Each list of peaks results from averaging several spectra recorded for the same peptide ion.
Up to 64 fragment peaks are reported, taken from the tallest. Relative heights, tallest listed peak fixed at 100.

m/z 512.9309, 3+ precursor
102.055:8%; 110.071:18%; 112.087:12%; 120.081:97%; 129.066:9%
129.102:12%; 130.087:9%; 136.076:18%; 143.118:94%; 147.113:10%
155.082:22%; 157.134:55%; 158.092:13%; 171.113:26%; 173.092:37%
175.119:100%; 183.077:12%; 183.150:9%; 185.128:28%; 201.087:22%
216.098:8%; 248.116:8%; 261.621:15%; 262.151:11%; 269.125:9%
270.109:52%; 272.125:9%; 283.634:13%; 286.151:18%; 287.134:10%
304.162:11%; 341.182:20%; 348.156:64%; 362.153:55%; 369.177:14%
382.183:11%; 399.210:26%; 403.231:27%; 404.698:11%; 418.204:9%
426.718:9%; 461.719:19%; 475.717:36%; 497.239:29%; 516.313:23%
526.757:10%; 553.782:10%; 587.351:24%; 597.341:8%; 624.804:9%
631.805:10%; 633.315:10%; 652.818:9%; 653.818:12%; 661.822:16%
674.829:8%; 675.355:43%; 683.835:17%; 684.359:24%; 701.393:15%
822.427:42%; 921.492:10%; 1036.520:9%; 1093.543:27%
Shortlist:
1. AVTNVAELNALVER with a potassium ion in place of a proton (+37.956 Da) (unlocalised) (0.99)
From protein: Bifunctional aldehyde-alcohol dehydrogenase AdhE (adhE, P0A9Q7)
Species: Escherichia coli
Peak annotations:
ion	m/z
y1	175.119
y2	304.162
y3	403.231
y4	516.313
y5	587.351
y6	701.393
y9^2	526.757
y11^2	633.315
y12^2	683.835
b2	171.113
y1-NH3	158.092
y2-H2O	286.151
y2-NH3	287.134
y6-NH3	684.359
y11-NH3^2	624.804
y12-H2O^2	674.829
b4-NH3	369.177
a2	143.118
imm E	102.055
imm R-NH3	112.087

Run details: Organism of origin: Escherichia coli. The experiment used HCD for fragmentation.